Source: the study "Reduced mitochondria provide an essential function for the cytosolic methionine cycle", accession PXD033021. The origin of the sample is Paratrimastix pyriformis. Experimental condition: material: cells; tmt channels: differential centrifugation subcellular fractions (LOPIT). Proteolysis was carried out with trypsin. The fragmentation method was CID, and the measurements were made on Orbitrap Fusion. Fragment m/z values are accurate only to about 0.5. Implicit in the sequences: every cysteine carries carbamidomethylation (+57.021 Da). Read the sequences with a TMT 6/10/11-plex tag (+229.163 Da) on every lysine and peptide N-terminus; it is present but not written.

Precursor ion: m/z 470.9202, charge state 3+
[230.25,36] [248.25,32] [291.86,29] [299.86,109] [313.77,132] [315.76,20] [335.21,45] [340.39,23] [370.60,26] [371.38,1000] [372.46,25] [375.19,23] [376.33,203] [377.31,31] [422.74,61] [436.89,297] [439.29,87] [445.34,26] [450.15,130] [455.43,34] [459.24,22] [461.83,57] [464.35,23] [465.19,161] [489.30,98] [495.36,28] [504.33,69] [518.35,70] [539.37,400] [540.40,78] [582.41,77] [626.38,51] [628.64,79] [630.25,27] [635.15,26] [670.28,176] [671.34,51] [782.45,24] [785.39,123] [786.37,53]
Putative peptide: TGTHN[+0.9840]MYK (prob. 99%)
Elemental formula: C56[13C]8H101N13[15N]2O18S | Matched intensity: 73% | Backbone bonds with an ion: 5 of 7 | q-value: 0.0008 | From protein: 60S ribosomal protein L18a (PAPYR_6973, A0ABQ8UL49) | Species: Paratrimastix pyriformis | Precursor neutral mass: 1409.739 Da
Peak labels: b4(2+) at 313.77; b5(2+) at 371.38; y1 at 376.33; y1 13C at 377.31; b6(2+) at 436.89; y5(2+) at 461.83; prec-H2O(3+) at 465.19; b3 at 489.30; b7(2+) at 518.35; y2 at 539.37; y2 13C at 540.40; b4 at 626.38; y3 at 670.28; y3 13C at 671.34; y4 at 785.39; y4 13C at 786.37